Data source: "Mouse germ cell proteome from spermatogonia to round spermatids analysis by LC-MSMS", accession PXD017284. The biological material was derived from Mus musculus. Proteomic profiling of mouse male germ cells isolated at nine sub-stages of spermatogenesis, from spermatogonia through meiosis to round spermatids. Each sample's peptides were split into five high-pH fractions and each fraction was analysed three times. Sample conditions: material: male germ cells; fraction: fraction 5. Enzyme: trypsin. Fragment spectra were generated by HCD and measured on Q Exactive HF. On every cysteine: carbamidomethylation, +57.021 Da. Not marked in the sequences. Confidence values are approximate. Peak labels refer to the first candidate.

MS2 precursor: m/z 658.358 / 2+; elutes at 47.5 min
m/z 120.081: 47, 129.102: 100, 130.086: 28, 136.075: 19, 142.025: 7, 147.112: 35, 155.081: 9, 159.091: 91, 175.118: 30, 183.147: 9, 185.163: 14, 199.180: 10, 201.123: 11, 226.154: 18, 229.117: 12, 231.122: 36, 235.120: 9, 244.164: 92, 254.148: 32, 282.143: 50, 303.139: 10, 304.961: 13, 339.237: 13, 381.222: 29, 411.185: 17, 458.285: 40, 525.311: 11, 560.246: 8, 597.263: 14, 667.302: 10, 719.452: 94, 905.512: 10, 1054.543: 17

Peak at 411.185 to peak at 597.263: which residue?
For a gap of 186.078, the match is tryptophan (W), with residue mass 186.079.

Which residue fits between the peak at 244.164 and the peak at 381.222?
The residue matching the gap of 137.058 is histidine (H), residue mass 137.059.

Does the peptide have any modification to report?
Yes; cyclisation to pyroglutamate on the N-terminus.

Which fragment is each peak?
y1 +K = 147.112, y2 +P = 244.164, y3 +H = 381.222, y6 +PLK = 719.452, b3 +[-17.0265]-QAV = 282.143, b4 +E = 411.185, b5 +W = 597.263, y1-H2O = 129.102, y1-NH3 = 130.086, y2-H2O = 226.154, b9-H2O = 1054.543, a2 = 155.081, a3 = 254.148, internal VE-CO = 201.123, internal VE = 229.117, internal HP = 235.120, internal PLK = 339.237, Imm-W = 159.091

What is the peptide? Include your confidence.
{"[-17.0265]-QAVEWPLKHPK": "99%"}

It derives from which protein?
ATPase family gene 2 protein homolog A (Afg2a, Q3UMC0), residues 641 to 651.

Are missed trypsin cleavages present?
1 skipped, after K8.

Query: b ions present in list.
b3, b4 and b5.

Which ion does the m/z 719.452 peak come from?
The peak at m/z 719.452 is y6: the last 6 residues (PLKHPK), charge 1+.